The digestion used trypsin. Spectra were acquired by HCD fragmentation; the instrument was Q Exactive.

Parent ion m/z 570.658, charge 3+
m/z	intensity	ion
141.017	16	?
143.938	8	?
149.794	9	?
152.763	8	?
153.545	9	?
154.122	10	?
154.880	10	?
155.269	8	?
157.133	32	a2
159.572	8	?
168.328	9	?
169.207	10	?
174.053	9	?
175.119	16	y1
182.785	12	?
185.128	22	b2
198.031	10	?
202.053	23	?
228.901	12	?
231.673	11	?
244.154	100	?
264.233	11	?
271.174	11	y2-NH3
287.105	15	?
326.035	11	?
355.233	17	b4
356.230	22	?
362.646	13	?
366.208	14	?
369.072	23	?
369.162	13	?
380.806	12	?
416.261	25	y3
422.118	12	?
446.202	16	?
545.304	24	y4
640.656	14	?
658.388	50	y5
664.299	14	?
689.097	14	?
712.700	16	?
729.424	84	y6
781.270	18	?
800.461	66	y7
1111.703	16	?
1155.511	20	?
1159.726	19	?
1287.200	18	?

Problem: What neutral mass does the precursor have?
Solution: Computed: 1708.952 Da. Method: (m/z − 1.00728) × 3.

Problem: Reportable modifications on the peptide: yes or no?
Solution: Negative.

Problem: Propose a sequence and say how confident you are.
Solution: ALIGLDQQAAALEQLR
Match probability: 0.99
Close rivals: nothing close

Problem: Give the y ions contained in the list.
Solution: y1, y3, y4, y5, y6 and y7.